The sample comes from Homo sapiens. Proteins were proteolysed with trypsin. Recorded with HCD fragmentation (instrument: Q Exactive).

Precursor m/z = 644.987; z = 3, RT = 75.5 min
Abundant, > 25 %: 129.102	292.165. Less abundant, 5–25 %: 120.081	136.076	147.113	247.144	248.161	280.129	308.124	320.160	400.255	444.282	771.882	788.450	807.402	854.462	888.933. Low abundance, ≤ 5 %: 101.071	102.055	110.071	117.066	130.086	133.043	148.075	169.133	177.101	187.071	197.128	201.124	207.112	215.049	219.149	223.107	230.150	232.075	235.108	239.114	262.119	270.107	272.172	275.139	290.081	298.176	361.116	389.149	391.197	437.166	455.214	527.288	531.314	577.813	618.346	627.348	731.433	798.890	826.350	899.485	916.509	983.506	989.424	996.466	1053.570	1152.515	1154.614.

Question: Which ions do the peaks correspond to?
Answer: immonium Q (101.07); immonium E (102.06); immonium H (110.07); a1 (129.10); y1-NH3 (130.09); immonium C(cam) (133.04); immonium Y (136.08); y1 (147.11); int. PV-CO (169.13); int. PV (197.13); int. VT (201.12); int. YA-CO (207.11); y2-H2O (230.15); int. AC(+57.02) (232.08); int. YA (235.11); int. TH (239.11); y2 (248.16); int. C(+57.02)E (290.08); a2 (292.17); int. PVT (298.18); b2 (320.16); int. AC(+57.02)E (361.12); int. C(+57.02)EV (389.15); b3 (391.20); y4 (444.28); y10++ (527.29); y5 (531.31); y11++ (577.81); y6 (618.35); y12++ (627.35); y7 (731.43); y14++ (771.88); y8 (788.45); y15-NH3++ (798.89); y15++ (807.40); y16++ (888.93); y9-NH3 (899.49); y9 (916.51); y10 (1053.57); y11 (1154.61)

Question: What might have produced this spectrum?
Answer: (+57.02)-VYAC(+57.02)EVTHQGLSSPVTK (85%) or another sequence or form (15%)

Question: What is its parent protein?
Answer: Immunoglobulin kappa constant (IGKC, P01834), residues 84 to 100 (shared; other genes: 1).

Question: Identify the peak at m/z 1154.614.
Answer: m/z 1154.614 represents y11, namely the last 11 residues (THQGLSSPVTK), charge 1+.